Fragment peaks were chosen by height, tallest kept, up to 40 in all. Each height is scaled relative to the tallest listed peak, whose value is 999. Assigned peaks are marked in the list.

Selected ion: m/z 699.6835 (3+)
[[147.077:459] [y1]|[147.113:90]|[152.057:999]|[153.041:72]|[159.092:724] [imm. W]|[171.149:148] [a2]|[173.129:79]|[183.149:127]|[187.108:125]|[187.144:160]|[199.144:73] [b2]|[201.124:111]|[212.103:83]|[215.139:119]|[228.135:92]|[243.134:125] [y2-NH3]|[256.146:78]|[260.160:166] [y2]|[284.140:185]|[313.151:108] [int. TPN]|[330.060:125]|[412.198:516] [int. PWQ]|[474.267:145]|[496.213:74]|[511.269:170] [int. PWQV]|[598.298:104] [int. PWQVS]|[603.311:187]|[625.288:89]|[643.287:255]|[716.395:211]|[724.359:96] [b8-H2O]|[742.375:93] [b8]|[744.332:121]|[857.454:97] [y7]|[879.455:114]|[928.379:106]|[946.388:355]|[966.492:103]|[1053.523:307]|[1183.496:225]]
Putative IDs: {"VVGGQEATPNTWPWQVSLQ": "probable"}
Formula: C95H141N25O29 | Theoretical neutral mass: 2096.0327 Da | Error: -1.9 ppm | Share of listed intensity explained: 38% | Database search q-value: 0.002 | Organism: Mus musculus | Termini: one end was not made by the enzyme | Residues the ladder does not order: G3-T8, P9-W12, P13-S17

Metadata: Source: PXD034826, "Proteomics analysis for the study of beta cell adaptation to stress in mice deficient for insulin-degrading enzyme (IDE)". The sample was sourced from Mus musculus. Sample details: strain: NOD; material: pancreatic islets. Digestion: trypsin. The mass spectrometer was timsTOF. Processing: isotope clusters collapsed and converted to charge 1; other peaks left as measured.